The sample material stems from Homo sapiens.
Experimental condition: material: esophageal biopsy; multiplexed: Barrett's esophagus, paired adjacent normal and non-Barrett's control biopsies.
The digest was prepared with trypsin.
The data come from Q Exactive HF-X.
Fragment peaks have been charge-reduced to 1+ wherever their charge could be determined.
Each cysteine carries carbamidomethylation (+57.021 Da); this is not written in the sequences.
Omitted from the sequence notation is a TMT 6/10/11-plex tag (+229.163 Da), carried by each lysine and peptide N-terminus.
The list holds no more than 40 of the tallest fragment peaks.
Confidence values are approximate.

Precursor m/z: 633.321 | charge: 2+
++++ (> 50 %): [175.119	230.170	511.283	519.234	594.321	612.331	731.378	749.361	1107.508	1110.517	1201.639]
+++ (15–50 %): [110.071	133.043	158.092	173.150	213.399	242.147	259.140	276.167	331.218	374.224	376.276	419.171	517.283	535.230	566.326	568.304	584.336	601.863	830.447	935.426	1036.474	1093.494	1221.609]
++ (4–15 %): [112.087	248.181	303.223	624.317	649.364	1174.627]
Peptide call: TADDVVCTR (prob. 99%)
PTMs: only the fixed ones | Elemental formula: C48[13C]4H89N14[15N]O19S | Monoisotopic mass: 1264.6284 Da | Source protein: Cellular retinoic acid-binding protein 2 (CRABP2, P29373) | Protein positions: 125-133 | Taxon: Homo sapiens | Peptide ends: one end was not made by the enzyme | Stretches of unproven order: A2-D3, D4-V5
Identified fragments: {"112.087": "Imm-R-NH3", "133.043": "Imm-C(cam)", "158.092": "y1-NH3", "175.119": "y1", "230.170": "tag ion", "259.140": "y2-NH3", "276.167": "y2", "303.223": "a1", "331.218": "b1", "419.171": "y3-NH3", "517.283": "b3", "624.317": "parent-H2O^2+", "731.378": "b5", "749.361": "y6", "830.447": "b6", "935.426": "y8"}